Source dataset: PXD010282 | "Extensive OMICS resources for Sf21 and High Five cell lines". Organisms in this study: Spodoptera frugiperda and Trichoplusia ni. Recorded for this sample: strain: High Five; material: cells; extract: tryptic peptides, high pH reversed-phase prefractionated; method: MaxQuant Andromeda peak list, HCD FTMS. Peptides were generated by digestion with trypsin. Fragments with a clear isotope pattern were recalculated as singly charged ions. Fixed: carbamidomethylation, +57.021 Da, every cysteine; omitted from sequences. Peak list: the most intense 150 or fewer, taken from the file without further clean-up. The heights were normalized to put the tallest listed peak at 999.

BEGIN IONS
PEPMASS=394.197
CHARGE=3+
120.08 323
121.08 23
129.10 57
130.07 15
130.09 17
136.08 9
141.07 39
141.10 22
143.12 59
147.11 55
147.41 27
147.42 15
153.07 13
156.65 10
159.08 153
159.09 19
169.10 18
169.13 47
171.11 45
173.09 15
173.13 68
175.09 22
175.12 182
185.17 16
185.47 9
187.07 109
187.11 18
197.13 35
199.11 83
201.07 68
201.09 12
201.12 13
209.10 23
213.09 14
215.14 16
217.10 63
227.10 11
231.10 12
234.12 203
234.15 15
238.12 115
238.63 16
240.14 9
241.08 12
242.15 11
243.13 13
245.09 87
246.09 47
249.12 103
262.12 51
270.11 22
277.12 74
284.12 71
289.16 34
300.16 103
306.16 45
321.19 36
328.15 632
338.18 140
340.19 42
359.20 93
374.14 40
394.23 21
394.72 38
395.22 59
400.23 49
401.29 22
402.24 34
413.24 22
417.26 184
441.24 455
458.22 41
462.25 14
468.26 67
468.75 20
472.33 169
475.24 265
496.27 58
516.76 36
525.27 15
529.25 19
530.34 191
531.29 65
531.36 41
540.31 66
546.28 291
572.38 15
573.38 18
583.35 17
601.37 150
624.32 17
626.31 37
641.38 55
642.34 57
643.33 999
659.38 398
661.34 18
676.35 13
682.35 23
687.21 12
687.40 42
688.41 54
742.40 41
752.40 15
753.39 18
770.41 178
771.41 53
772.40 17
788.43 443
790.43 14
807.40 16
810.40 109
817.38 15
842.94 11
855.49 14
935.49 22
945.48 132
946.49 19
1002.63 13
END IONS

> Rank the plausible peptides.
MNFEELNRK [99%]

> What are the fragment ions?
147.11 is y1; 417.26 is y3; 530.34 is y4; 659.38 is y5; 788.43 is y6; 935.49 is y7; 468.26 is y7^2; 525.27 is y8^2; 246.09 is b2; 129.10 is y1-H2O; 130.09 is y1-NH3; 400.23 is y3-NH3; 641.38 is y5-H2O; 321.19 is y5-H2O^2; 770.41 is y6-H2O; 771.41 is y6-NH3; 516.76 is y8-NH3^2; 120.08 is F immonium; 121.08 is F immonium M+1